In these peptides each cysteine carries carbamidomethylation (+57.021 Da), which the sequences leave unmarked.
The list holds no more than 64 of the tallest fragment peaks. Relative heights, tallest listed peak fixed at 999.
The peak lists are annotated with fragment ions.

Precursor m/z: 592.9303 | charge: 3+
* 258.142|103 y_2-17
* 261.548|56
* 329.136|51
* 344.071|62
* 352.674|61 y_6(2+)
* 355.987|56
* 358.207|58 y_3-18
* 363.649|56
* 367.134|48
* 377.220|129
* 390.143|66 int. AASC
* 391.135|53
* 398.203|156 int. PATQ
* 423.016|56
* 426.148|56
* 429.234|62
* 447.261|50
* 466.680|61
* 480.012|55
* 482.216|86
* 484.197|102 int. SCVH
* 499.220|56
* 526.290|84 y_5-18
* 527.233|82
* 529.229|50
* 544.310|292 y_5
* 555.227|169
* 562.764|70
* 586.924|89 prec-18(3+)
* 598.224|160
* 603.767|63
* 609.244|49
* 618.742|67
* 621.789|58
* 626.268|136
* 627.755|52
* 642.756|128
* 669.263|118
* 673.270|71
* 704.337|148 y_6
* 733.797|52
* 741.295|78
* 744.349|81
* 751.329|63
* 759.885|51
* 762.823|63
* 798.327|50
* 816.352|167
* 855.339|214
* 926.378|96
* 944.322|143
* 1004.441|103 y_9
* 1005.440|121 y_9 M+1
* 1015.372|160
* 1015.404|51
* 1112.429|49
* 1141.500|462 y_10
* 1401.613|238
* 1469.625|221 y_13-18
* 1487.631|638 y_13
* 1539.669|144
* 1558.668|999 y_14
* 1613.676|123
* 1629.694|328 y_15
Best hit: FAASCVHDGQCPATQK, 0.99
Elemental formula: C73H113N23O25S2
Error: -1.6 ppm
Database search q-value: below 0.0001
Neutral mass: 1775.769 Da
Residues whose order the peaks leave open: S4-V6, D8-Q10, P12-K16

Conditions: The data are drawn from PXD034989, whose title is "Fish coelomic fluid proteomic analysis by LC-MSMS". Peptides were produced with trypsin as the protease. The mass spectrometer was timsTOF Pro.